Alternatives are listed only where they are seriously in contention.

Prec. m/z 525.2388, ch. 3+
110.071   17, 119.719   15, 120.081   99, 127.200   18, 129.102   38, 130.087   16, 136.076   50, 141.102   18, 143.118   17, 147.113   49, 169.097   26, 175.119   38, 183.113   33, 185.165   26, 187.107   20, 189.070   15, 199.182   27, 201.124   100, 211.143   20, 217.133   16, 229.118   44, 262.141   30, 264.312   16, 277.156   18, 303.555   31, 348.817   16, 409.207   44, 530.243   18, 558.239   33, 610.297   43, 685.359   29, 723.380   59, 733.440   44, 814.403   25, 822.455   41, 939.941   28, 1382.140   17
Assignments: 147.113 y1, 262.141 y2, 409.207 y3, 685.359 y5, 814.403 y6, 189.070 b2, 558.239 b7, 129.102 y1-18, 130.087 y1-17, 530.243 a7, 120.081 imm. F, 136.076 imm. Y
Putative peptide: MGAPGSGMAEYLFDK - near certain, 99%
Error: -0.4 ppm
Intensity explained: 37%
Backbone bonds with an ion: 7 of 14
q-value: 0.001

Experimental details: Sample origin: Bos taurus. Sample details: strain: German Holstein; material: kidney cortex and medulla; medium: total mixed ration, 15% crude protein. Protease: trypsin. The instrument in this experiment was Q Exactive HF.